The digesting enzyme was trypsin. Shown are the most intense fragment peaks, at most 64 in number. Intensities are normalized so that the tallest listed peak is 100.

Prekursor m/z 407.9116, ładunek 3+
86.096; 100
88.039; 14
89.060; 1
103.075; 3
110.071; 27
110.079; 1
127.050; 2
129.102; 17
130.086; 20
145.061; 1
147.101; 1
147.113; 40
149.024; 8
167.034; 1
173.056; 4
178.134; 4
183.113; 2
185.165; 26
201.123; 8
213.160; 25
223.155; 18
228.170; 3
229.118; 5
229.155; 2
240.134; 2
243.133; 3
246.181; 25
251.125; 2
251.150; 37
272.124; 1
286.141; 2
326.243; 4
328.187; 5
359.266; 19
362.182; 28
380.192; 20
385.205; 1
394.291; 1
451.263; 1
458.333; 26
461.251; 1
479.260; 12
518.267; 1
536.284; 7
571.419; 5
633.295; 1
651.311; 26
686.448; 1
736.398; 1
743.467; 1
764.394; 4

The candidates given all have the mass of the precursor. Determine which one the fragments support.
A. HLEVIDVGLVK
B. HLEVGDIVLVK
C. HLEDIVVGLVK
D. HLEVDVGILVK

B
b and y ions with a match: 8 for A, 14 for B, 5 for C and 8 for D.

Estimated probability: 0.99
Labelled peaks:
- imm L/I, 86.096
- imm D, 88.039
- imm H, 110.071
- y1-18, 129.102
- y1-17, 130.086
- GD-28 internal, 145.061
- y1, 147.113
- GD internal, 173.056
- IV-28 internal, 185.165
- EV-28 internal, 201.123
- IV internal, 213.160
- a2, 223.155
- y2-18, 228.170
- EV internal, 229.118
- y2-17, 229.155
- b4^2, 240.134
- LE internal, 243.133
- y2, 246.181
- b2, 251.150
- VGD internal, 272.124
- EVG internal, 286.141
- IVL internal, 326.243
- DIV internal, 328.187
- y3, 359.266
- b3-18, 362.182
- b3, 380.192
- VGDI internal, 385.205
- a4, 451.263
- y4, 458.333
- b4-18, 461.251
- b4, 479.260
- b5-18, 518.267
- b5, 536.284
- y5, 571.419
- b6-18, 633.295
- b6, 651.311
- y6, 686.448
- a7, 736.398
- y7, 743.467
- b7, 764.394